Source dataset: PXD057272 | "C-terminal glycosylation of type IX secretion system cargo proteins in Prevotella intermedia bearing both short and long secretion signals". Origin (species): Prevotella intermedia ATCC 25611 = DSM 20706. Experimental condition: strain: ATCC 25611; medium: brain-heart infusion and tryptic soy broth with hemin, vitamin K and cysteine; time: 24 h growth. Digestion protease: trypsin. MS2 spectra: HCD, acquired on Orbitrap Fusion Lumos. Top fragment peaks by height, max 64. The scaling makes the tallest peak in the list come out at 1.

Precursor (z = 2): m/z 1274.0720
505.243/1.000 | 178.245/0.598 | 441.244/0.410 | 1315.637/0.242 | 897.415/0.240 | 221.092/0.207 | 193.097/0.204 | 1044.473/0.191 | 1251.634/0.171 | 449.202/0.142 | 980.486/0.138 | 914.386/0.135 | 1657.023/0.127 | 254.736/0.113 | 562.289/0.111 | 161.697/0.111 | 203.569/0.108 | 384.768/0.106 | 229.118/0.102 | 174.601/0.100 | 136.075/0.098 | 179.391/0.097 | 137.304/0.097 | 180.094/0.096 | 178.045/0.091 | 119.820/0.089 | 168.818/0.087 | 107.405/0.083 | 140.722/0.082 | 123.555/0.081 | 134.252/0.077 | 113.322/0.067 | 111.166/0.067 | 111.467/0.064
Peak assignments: immonium Y at 136.075; a2 at 193.097; b2 at 221.092; int. LD at 229.118; y4-CH4SO at 441.244; b4 at 449.202; y4 at 505.243; b5 at 562.289; y8 at 897.415; y9-CH4SO at 980.486; y9 at 1044.473; y12-CH4SO at 1251.634; y12 at 1315.637
Interpretation: GYLDLDNYDYGTLFGTSFPM[+15.9949]NK [high, 90%]
Modified residues: oxidation on M20 | Bonds covered: 7 of 21 | Measured neutral mass: 2546.129 Da